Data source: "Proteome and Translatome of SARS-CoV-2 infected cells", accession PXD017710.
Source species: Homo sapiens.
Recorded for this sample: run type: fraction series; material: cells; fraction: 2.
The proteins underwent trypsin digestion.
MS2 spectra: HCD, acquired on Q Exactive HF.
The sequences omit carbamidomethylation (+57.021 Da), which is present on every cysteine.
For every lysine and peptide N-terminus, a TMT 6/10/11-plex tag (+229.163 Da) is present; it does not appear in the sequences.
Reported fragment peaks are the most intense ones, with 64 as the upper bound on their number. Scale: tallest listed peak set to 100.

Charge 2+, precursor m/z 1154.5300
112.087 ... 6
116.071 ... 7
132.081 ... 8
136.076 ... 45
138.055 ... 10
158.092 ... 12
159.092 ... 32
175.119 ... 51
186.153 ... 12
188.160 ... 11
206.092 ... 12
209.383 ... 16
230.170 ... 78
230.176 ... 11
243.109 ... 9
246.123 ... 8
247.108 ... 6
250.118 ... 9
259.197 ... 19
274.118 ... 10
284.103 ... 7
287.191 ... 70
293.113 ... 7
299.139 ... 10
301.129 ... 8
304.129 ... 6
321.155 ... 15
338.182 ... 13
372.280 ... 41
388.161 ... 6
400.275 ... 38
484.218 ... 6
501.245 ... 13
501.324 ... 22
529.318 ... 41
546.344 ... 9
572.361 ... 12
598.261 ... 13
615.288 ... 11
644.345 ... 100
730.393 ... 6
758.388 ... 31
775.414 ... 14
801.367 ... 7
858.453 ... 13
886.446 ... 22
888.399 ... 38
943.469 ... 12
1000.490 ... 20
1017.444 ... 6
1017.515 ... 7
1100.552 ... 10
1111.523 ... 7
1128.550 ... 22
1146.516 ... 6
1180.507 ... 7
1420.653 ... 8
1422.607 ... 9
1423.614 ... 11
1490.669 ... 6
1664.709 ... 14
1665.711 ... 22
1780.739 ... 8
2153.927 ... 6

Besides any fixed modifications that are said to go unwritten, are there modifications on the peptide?
Modifications to report: none.

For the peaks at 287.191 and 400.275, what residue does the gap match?
gap=113.084; residue=leucine or isoleucine (L/I); residue mass=113.084

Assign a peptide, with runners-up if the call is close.
GLEDNQGGQYESWNYYR
Assignment confidence: very strong, 99%

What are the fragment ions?
175.12 is y1, 338.18 is y2, 501.25 is y3, 615.29 is y4, 801.37 is y5, 888.40 is y6, 1017.44 is y7, 1180.51 is y8, 1422.61 is y11, 1664.71 is y13, 287.19 is b1, 400.28 is b2, 529.32 is b3, 644.35 is b4, 758.39 is b5, 886.45 is b6, 943.47 is b7, 1000.49 is b8, 1128.55 is b9, 1420.65 is b11, 158.09 is y1-NH3, 321.16 is y2-NH3, 484.22 is y3-NH3, 598.26 is y4-NH3, 1111.52 is b9-NH3, 1490.67 is b12-NH3, 259.20 is a1, 372.28 is a2, 501.32 is a3, 730.39 is a5, 858.45 is a6, 1100.55 is a9, 243.11 is int(NQ), 246.12 is int(SW-CO), 274.12 is int(SW), 293.11 is int(YE), 301.13 is int(WN), 388.16 is int(SWN), 112.09 is imm. R-NH3, 136.08 is imm. Y, 159.09 is imm. W, 230.17 is whole tag, 1423.61 is y11 iso1, 1665.71 is y13 iso1